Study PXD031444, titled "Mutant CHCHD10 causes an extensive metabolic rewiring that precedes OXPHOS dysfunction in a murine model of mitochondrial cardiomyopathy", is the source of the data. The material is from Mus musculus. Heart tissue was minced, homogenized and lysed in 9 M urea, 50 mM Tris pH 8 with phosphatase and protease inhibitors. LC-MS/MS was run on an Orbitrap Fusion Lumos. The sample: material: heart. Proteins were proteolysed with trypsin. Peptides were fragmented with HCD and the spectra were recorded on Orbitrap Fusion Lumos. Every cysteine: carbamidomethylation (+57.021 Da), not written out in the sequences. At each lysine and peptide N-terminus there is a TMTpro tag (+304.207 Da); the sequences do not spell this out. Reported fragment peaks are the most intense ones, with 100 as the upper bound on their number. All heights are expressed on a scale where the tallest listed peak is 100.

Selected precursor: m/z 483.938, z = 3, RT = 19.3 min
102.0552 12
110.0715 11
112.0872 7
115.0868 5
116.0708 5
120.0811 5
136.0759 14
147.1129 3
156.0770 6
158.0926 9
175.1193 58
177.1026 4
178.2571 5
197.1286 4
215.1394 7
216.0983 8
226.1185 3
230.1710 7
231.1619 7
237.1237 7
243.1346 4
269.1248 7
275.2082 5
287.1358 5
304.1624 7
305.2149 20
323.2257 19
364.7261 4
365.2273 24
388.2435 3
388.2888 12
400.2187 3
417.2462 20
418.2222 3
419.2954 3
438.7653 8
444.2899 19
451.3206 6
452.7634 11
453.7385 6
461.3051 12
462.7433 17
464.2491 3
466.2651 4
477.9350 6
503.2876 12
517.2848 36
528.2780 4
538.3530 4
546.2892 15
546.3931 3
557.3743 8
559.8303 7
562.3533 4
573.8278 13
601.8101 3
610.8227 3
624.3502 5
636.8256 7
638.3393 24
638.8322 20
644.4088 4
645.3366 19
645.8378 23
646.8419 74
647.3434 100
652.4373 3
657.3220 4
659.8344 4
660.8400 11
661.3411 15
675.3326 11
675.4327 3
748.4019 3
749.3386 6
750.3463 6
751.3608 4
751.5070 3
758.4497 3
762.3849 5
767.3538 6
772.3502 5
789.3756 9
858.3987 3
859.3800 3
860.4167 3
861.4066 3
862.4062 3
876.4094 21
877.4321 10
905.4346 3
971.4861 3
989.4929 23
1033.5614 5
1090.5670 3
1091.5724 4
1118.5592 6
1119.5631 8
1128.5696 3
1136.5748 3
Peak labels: 175.1193 [y1]; 517.2848 [b6(2+)]; 989.4929 [y8]; 876.4094 [y7]; 417.2462 [y3]; 305.2149 [tag ion]; 546.2892 [y4]; 573.8278 [b7(2+)]; 102.0552 [imm(E)]; 675.3326 [y5]; 452.7634 [b5(2+)]; 158.0926 [y1-17]; 789.3756 [y6]; 557.3743 [b2-17]; 112.0872 [imm(R-17)]; 231.1619 [b1(2+)]; 304.1624 [y2]; 477.9350 [precursor-18(3+)]; 772.3502 [y6-17]; 287.1358 [y2-17]; 1033.5614 [b6]; 657.3220 [y5-18]; 644.4088 [b3-17]; 528.2780 [y4-18]; 859.3800 [y7-17]; 388.2435 [b4(2+)]; 758.4497 [b4-17]; 400.2187 [y3-17]; 858.3987 [y7-18]; 971.4861 [y8-18]
Putative IDs:
1. RLSNEELER | 99%
Modifications: only the fixed ones | Formula: C54[13C]7H105N17[15N]2O21 | Explained intensity: 33% | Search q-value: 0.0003 | Observed mass: 1448.792 Da | Stretches of unproven order: none